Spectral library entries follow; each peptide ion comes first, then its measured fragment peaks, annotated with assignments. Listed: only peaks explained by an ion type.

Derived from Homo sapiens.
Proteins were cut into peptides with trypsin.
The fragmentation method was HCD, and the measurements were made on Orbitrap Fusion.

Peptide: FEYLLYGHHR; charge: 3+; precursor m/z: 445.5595
120.081 100 imm(F)
136.075 33 imm(Y)
175.119 22 y1
225.122 4 y3²⁺
249.123 65 a2
249.159 41 internal-YL-CO
253.632 4 y4²⁺
265.117 10 internal-EY-CO
277.117 31 b2
277.154 27 internal-YL
293.112 9 internal-EY
312.177 14 y2
335.163 16 y5²⁺
388.186 4 internal-EYL-H2O
390.237 5 internal-YLL
391.705 23 y6²⁺
406.196 5 internal-EYL
440.180 5 b3
448.247 16 y7²⁺
449.235 8 y3
506.257 39 y4
529.779 47 y8²⁺
585.295 9 y9-H2O²⁺
594.300 13 y9²⁺
669.320 59 y5
782.404 44 y6
895.487 8 y7
Certainty: secure, 99%

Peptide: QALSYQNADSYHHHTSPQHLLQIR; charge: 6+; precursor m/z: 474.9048
136.075 100 imm(Y)
158.092 10 y1-NH3
175.119 25 y1
275.125 9 internal-HH
313.186 17 b3
382.207 25 b4-H2O
390.248 18 y6²⁺
400.218 23 b4
416.260 18 y3
502.803 16 y8²⁺
529.344 55 y4
535.289 7 y13³⁺
546.319 9 y9²⁺
618.653 9 y15³⁺
642.428 25 y5
656.995 21 y16³⁺
657.330 37 y16³⁺+i
779.487 26 y6
Certainty: secure, 99%

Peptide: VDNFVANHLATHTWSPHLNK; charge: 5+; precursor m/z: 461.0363
120.081 100 imm(F)
129.102 28 y1-H2O
187.107 38 a2
215.102 47 b2
261.155 33 y2
491.758 20 y8²⁺
576.296 75 y15³⁺
608.349 43 y5
609.318 49 y16³⁺
609.653 74 y16³⁺+i
658.341 39 y17³⁺
695.382 25 y6
881.458 40 y7
Certainty: secure, 99%

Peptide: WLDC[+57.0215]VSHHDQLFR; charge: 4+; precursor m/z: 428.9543
120.080 24 imm(F)
159.091 74 imm(W)
175.119 52 y1
225.098 54 internal-SH
272.175 26 a2
322.186 52 y2
408.211 34 y6²⁺
415.197 10 b3
424.697 37 parent-NH3⁴⁺
435.270 26 y3
471.882 26 y11³⁺
472.215 30 y11³⁺+i
476.739 53 y7²⁺
509.576 31 y12³⁺
509.909 38 y12³⁺+i
520.256 100 y8²⁺
546.301 16 y4-NH3
563.328 40 y4
569.789 34 y9²⁺
649.802 39 y10²⁺
678.354 50 y5
707.319 50 y11²⁺
815.412 88 y6
1039.499 11 y8
Certainty: secure, 99%

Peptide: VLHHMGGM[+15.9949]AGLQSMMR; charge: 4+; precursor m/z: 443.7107
175.118 39 y1
185.165 12 a2
275.125 8 internal-HH
293.802 10 b8³⁺
306.159 29 y2
317.644 18 y5-H2O²⁺
366.684 9 b7²⁺
437.199 32 y3
440.201 69 b8²⁺
475.720 22 b9²⁺
476.224 22 b9²⁺+i
504.229 87 b10²⁺
524.231 100 y4
634.281 9 y5-H2O
635.262 32 y5-NH3
652.290 33 y5
Certainty: probable, 85%
Other candidates: VLHHM[+15.9949]GGMAGLQSMMR [outside chance, 15%]